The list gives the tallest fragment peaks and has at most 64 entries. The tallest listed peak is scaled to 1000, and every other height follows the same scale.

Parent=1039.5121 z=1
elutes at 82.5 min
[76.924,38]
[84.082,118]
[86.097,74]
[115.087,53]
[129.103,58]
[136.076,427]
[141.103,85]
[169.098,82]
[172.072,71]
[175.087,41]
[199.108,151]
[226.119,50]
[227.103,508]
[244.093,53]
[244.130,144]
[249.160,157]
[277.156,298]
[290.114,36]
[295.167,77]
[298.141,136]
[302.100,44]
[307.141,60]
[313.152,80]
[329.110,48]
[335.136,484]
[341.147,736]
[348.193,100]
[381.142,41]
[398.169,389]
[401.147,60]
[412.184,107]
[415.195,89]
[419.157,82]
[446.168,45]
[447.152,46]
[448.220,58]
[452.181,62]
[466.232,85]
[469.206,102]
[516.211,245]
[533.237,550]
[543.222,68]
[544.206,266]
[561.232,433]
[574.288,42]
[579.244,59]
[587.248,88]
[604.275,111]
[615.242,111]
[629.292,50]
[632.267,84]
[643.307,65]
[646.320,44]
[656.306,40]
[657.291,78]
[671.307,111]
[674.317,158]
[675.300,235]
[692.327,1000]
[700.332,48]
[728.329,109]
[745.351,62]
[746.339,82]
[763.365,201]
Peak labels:
- y6, 692.327
- int PEN, 341.147
- int NGY, 335.136
- int PENGY, 561.232
- immonium Y, 136.076
- int PENG, 398.169
- b2, 277.156
- y6-NH3, 675.300
- y7, 763.365
- y6-H2O, 674.317
- a2, 249.160
- int APE, 298.141
- b6-NH3, 671.307
- b7-NH3, 728.329
- int APEN, 412.184
- b3, 348.193
- y4, 466.232
- y7-NH3, 746.339
- y2, 295.167
- immonium L/I, 86.097
- b7, 745.351
- y4-H2O, 448.220
- b5, 574.288
ID: YLAPENGYL
Certainty: 99%
Modifications: none | Monoisotopic mass: 1038.5022 Da | Mass error: +2.5 ppm | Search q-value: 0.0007 | Protein: U1 small nuclear ribonucleoprotein 70 kDa (SNRNP70, P08621) | Residues: 423-431 | Taxon: Homo sapiens | Order not shown by the fragments: Y1-L2, P4-E5, N6-G7, Y8-L9

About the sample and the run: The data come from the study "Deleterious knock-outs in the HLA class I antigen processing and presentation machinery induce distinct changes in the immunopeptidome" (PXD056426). Derived from Homo sapiens. Conditions of this sample: strain: HAP1; material: cultured cells; extract: HLA class I immunopeptides (W6/32 immunoprecipitation). The peptides were measured without protease digestion. Data were collected with HCD fragmentation on Q Exactive HF.